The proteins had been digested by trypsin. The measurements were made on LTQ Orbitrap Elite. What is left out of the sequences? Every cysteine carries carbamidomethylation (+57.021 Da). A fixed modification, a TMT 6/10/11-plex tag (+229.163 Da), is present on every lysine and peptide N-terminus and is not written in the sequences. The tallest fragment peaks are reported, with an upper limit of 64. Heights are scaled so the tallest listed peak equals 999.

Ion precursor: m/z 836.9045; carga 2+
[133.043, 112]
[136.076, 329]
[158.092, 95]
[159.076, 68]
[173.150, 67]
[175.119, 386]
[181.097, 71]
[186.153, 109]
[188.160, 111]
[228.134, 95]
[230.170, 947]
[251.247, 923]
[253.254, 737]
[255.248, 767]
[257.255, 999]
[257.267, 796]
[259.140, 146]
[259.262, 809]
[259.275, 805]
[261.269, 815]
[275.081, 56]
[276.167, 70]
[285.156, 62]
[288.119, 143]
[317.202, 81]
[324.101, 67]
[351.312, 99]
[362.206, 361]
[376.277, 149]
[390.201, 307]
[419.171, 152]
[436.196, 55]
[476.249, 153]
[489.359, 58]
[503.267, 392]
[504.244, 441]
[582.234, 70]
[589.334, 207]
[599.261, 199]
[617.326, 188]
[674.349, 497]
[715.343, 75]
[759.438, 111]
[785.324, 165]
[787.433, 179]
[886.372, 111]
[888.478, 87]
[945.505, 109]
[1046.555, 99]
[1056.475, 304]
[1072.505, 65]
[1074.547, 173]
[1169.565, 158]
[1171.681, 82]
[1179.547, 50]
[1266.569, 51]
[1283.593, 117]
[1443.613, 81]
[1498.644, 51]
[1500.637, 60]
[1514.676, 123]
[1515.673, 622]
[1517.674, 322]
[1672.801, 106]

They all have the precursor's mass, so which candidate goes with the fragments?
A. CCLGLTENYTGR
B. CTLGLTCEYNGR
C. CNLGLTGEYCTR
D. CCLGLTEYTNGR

The answer is CNLGLTGEYCTR, option C. b and y ions matched to peaks: 3 for A, 3 for B, 17 for C and 3 for D.

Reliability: almost certain, 99%
Fragment assignments: 133.043 is C(cam) immonium, 136.076 is Y immonium, 158.092 is y1-NH3, 175.119 is y1, 230.170 is whole tag, 259.140 is y2-NH3, 276.167 is y2, 285.156 is NLG internal, 288.119 is TGE internal, 362.206 is a1, 390.201 is b1, 419.171 is y3-NH3, 436.196 is y3, 476.249 is a2, 504.244 is b2, 582.234 is y4-NH3, 589.334 is a3, 599.261 is y4, 617.326 is b3, 674.349 is b4, 759.438 is a5, 785.324 is y6, 787.433 is b5, 886.372 is y7, 888.478 is b6, 945.505 is b7, 1046.555 is a8, 1056.475 is y9, 1074.547 is b8, 1169.565 is y10, 1266.569 is y11-NH3, 1283.593 is y11, 1672.801 is prec